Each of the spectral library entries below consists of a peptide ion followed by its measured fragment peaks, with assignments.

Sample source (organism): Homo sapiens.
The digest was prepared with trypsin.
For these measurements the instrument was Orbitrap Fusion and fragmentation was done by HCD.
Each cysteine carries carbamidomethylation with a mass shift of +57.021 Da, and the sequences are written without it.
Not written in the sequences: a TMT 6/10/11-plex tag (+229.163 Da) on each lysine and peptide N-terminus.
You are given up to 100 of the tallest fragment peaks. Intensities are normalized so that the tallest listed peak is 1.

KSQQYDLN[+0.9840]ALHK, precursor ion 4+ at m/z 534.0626
1281.665|0.012  1279.657|0.017  1278.660|0.010  1208.670|0.011(b6)  1053.553|0.011  1051.544|0.018  812.486|0.064(y5)  810.956|0.140(b10^2+)
810.456|0.014  796.960|0.026  754.414|0.534(b9^2+)  753.913|0.056  745.907|0.019(b9-H2O^2+ isotope)  745.406|0.015(b9-H2O^2+)  740.416|0.073  718.895|0.659(b8^2+)
718.396|0.061  710.386|0.022(b8-NH3^2+)  709.889|0.020(b8-H2O^2+)  697.458|0.033(y4)  695.892|0.019  682.903|0.013  670.390|0.044  669.895|0.029
661.381|0.252(b7^2+)  659.374|0.087  659.041|0.044  653.371|0.019  647.385|0.023  626.420|0.124(y3)  604.839|0.921(b6^2+)  604.338|0.094
596.328|0.031(b6-NH3^2+)  592.663|0.042  587.430|0.013(b1)  586.660|0.023(b11^3+)  577.329|0.010  568.849|0.024  555.837|0.014  547.325|0.096(b5^2+)
529.812|0.093(parent-NH3^4+)  529.561|0.077(parent-H2O^4+)  529.309|0.011  513.336|0.661(y2)  512.333|0.031  502.308|0.014  495.325|0.015(y2-H2O)  465.793|0.196(b4^2+)
465.293|0.020  463.288|0.139(y6^2+)  451.796|0.040  410.277|0.018  406.746|0.127(y5^2+)  403.562|0.011  401.764|0.081(b3^2+)  398.234|0.011(y5-NH3^2+)
387.766|0.026  376.276|0.674(y1)  375.273|0.028  359.250|0.014(y1-NH3)  356.206|0.012  355.209|0.011  350.211|0.014  349.232|0.211(y4^2+)
337.734|0.021(b2^2+)  331.713|0.016  330.270|0.023  322.188|0.014(ALH internal)  313.713|0.216(y3^2+)  313.244|0.013  300.156|0.012(LN[+0.9840]A internal)  296.195|0.011
294.218|0.019(b1^2+)  280.221|0.016  279.098|0.023(YD internal)  262.151|0.011  257.171|1.000(y2^2+)  256.670|0.041  251.151|0.036(LH internal)  248.181|0.013
248.166|0.034  234.169|0.016  234.124|0.013  230.171|0.194(cleaved tag)  229.119|0.029(DL internal)  223.156|0.019(LH-CO internal)  201.124|0.011(DL-CO internal)  176.160|0.011
166.061|0.019  159.077|0.027  157.134|0.017  156.077|0.034  149.553|0.011  149.546|0.016  136.076|0.041(imm(Y))  110.071|0.315(imm(H))
Match probability: 0.99

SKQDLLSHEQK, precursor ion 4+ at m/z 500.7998
1928.851|0.046  1230.742|0.030(b7)  978.577|0.024  857.466|0.084(y5)  847.376|0.025  846.463|0.033  844.462|0.042  775.449|0.037
770.439|0.075(y4)  759.421|0.041  748.927|0.034(b9^2+)  733.446|0.069  701.366|0.046  684.406|0.084(b8^2+)  675.398|0.056(b8-H2O^2+)  670.410|0.081
652.422|0.035  633.377|0.687(y3)  630.329|0.048  624.858|0.029  618.379|0.076  615.877|1.000(b7^2+)  615.361|0.315(y3-H2O)  615.021|0.254
614.687|0.171  609.350|0.067  609.017|0.035  606.872|0.482(b7-H2O^2+)  605.349|0.024  601.880|0.127  600.874|0.037  594.383|0.029
591.008|0.046  590.287|0.039  572.361|0.526(b6^2+)  571.859|0.031  570.382|0.030  559.292|0.038  558.364|0.086  548.314|0.086
542.640|0.062  542.324|0.092(y7^2+)  515.818|0.442(b5^2+)  515.314|0.032  505.293|0.025  504.334|0.714(y2)  503.332|0.031  496.547|0.287(parent-NH3^4+)
496.297|0.357(parent-H2O^4+)  496.046|0.028  493.297|0.031  491.778|0.182  490.288|0.059  489.359|0.075  487.307|0.155(y2-NH3)  486.323|0.040(y2-H2O)
485.776|0.062(y6^2+)  480.940|0.025  479.277|0.032  478.781|0.024  470.768|0.046  467.615|0.030  459.277|0.627(b4^2+)  459.249|0.045
458.775|0.045  456.607|0.067(b8^3+)  450.603|0.089  447.312|0.051  447.275|0.105  444.760|0.026  433.297|0.037  431.555|0.043
430.250|0.025  429.238|0.069(y5^2+)  424.192|0.070  422.733|0.078  410.920|0.030  400.251|0.026  385.721|0.238(y4^2+)  376.275|0.558(y1)
367.229|0.040  354.139|0.031(SHE internal)  337.733|0.038(b2^2+)  312.177|0.025  299.673|0.095  251.652|0.031  248.181|0.115  240.098|0.054
230.170|0.327(cleaved tag)  227.139|0.036  225.098|0.058(SH internal)  199.144|0.053  197.103|0.052(SH-CO internal)  179.092|0.030  175.119|0.112  173.457|0.236
136.076|0.057  120.081|0.038  110.071|0.789(imm(H))  102.055|0.042(imm(E))
Match probability: 0.99

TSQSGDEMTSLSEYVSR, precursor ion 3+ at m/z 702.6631
1928.929|0.029  1235.540|0.128(b10-H2O)  1217.536|0.028  1172.561|0.129(y10)  1166.526|0.037(b9)  1148.501|0.045(b9-H2O)  1065.473|0.242(b8)  1045.439|0.038
1044.496|0.039  1041.521|0.462(y9)  1037.470|0.046(a8)  1023.510|0.049(y9-H2O)  1018.508|0.036  975.497|0.030  974.572|0.040  940.473|0.547(y8)
934.432|1.000(b7)  933.435|0.044  922.464|0.046(y8-H2O)  916.424|0.036(b7-H2O)  906.439|0.102(a7)  853.440|0.289(y7)  834.475|0.041  807.418|0.037
805.389|0.537(b6)  795.457|0.029  788.373|0.046  787.374|0.030(b6-H2O)  740.358|0.790(y6)  722.347|0.053(y6-H2O)  719.445|0.029  697.363|0.032
690.362|0.143(b5)  689.916|0.037  689.410|0.035  688.031|0.063  682.687|0.034  681.026|0.053  680.711|0.037  673.339|0.051(b5-NH3)
668.361|0.114  662.361|0.037  660.384|0.067  653.325|0.190(y5)  634.415|0.036  633.409|0.031  633.340|0.109(b4)  620.887|0.081
614.253|0.058  609.268|0.039  605.341|0.046(a4)  604.274|0.036  598.365|0.028  583.763|0.056  574.756|0.032  566.813|0.031
552.639|0.030  546.308|0.214(b3)  543.814|0.033  524.282|0.188(y4)  517.317|0.045  516.649|0.038  505.318|0.057  492.271|0.028
487.310|0.040  473.329|0.085  467.719|0.090  463.308|0.046  458.715|0.052  418.250|0.042(b2)  403.198|0.041  380.145|0.043(SEY internal)
376.275|0.192  365.238|0.029  361.218|0.073(y3)  338.183|0.058  331.218|0.050(b1)  308.168|0.033  302.117|0.028  262.151|0.108(y2)
260.087|0.052(SGD internal)  248.181|0.166  245.124|0.040(y2-NH3)  245.077|0.079(DE internal)  233.095|0.062(MT internal)  230.170|0.204(cleaved tag)  215.085|0.035(MT-H2O internal)  201.123|0.038(SL internal)
189.087|0.044(TS internal)  175.119|0.123(y1)  173.466|0.033  173.457|0.461  173.128|0.066(SL-CO internal)  171.076|0.051(TS-H2O internal)  136.076|0.139(imm(Y))  120.081|0.034
110.071|0.143  104.053|0.213(imm(M))  103.826|0.028  102.055|0.095(imm(E))
Match probability: 0.99

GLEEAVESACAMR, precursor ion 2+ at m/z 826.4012
1504.683|0.353  1503.693|0.261  1497.677|1.000  1494.671|0.917  1493.651|0.314  1479.648|0.183  1477.670|0.234(b12)  1476.660|0.080
1422.633|0.359  1365.616|0.149(y12)  1346.641|0.237(b11)  1276.592|0.151  1275.606|0.196(b10)  1252.526|0.391(y11)  1160.104|0.146  1130.519|0.079
1123.482|0.374(y10)  1115.576|0.142(b9)  1097.558|0.103(b9-H2O)  1044.548|0.213(b8)  1031.450|0.245  1030.440|0.142  1026.524|0.087(b8-H2O)  994.444|0.386(y9)
972.514|0.158  957.508|0.451(b7)  954.481|0.232  944.518|0.088  929.507|0.086(a7)  929.408|0.101  923.402|0.271(y8)  835.459|0.421
834.454|0.374  828.466|0.422(b6)  824.335|0.167(y7)  821.109|0.130  820.778|0.117  817.397|0.397(parent-H2O^2+)  811.396|0.085  806.455|0.094
805.383|0.096  800.464|0.083  782.367|0.243  780.898|0.181  729.397|0.491(b5)  721.373|0.407  701.404|0.088(a5)  695.298|0.397(y6)
693.376|0.099  658.359|0.365(b4)  652.357|0.079  630.361|0.145(a4)  622.306|0.248  608.263|0.079(y5)  600.313|0.124  599.809|0.092
594.309|0.111  570.382|0.235  529.319|0.338(b3)  501.321|0.114(a3)  482.755|0.083  471.311|0.151  459.238|0.125  434.228|0.079
414.736|0.107  400.276|0.249(b2)  376.276|0.359  374.169|0.123  372.279|0.138(a2)  345.197|0.231  338.182|0.553  306.159|0.079(y2)
289.132|0.178(y2-NH3)  287.191|0.234(b1)  248.181|0.341  230.170|0.916(cleaved tag)  227.102|0.172  199.107|0.096  175.119|0.769(y1)  173.462|0.335
173.453|0.145  158.092|0.145(y1-NH3)  149.579|0.087  149.573|0.098  149.566|0.204  149.560|0.362  149.554|0.433  149.546|0.726
149.540|0.297  149.533|0.196  149.527|0.146  149.521|0.107  149.515|0.085  149.502|0.081  136.075|0.134  133.042|0.102(imm(C(cam)))
120.080|0.133  115.086|0.078  112.086|0.108(imm(R-NH3))  110.071|0.756
Match probability: 0.99

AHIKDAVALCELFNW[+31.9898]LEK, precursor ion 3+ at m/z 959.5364
1928.816|0.217  1790.976|0.105  1760.929|0.280  1759.930|0.226  1689.910|0.171  1688.895|0.129  1616.847|0.238  1612.809|0.154(y10)
1590.858|0.997  1575.808|0.105  1518.786|0.454  1517.794|0.347  1514.805|0.121  1499.740|0.129(y9)  1380.705|0.116  1378.860|0.123
1372.713|0.154  1370.720|0.297  1360.234|0.279  1352.236|0.114  1271.647|0.390  1218.647|0.186  1211.649|0.111(y16-NH3^2+)  1210.660|0.228(y7)
1180.595|0.124  1169.562|0.117  1156.620|0.544  1101.612|0.162  1097.577|0.410(y6)  1093.568|0.117  1066.614|0.144  1049.608|0.248
1043.539|0.196  1021.574|0.106  1003.565|0.812  980.491|0.208  953.533|0.398(parent-H2O^3+)  950.533|0.518  950.028|0.200  938.023|0.124
937.003|0.256  914.495|0.709  905.496|0.132  890.514|0.361(b12^2+)  874.520|0.205  852.362|0.173  836.470|0.139(y4)  833.974|0.506(b11^2+)
819.452|0.145(y4-NH3)  788.469|0.150  769.450|0.200(b10^2+)  767.451|0.145  761.441|0.810  754.444|0.442  689.433|0.412(b9^2+)  646.414|0.186
635.371|0.123  632.893|0.497(b8^2+)  625.354|0.160  618.407|0.159(y3)  597.372|0.374(b7^2+)  594.842|0.170  585.835|0.573  547.343|0.408
544.312|0.389  539.339|0.143  512.321|0.395(b5^2+)  505.319|0.161(y2)  435.235|0.104  419.239|0.119  403.230|0.268  400.276|0.429
376.275|0.581(y1)  343.255|0.129  301.207|0.492(b1)  274.188|0.308  274.139|0.109  273.212|0.208(a1)  230.170|0.761(cleaved tag)  175.119|0.345
173.460|0.800  149.591|0.123  149.584|0.134  149.573|0.123  149.566|0.262  149.560|0.509  149.554|0.603  149.546|1.000
149.540|0.423  149.533|0.294  149.527|0.192  149.521|0.152  149.509|0.133  149.503|0.104  120.080|0.122(imm(F))  110.071|0.220(imm(H))
106.670|0.118  106.619|0.103  106.614|0.183  106.558|0.164
Match probability: 0.90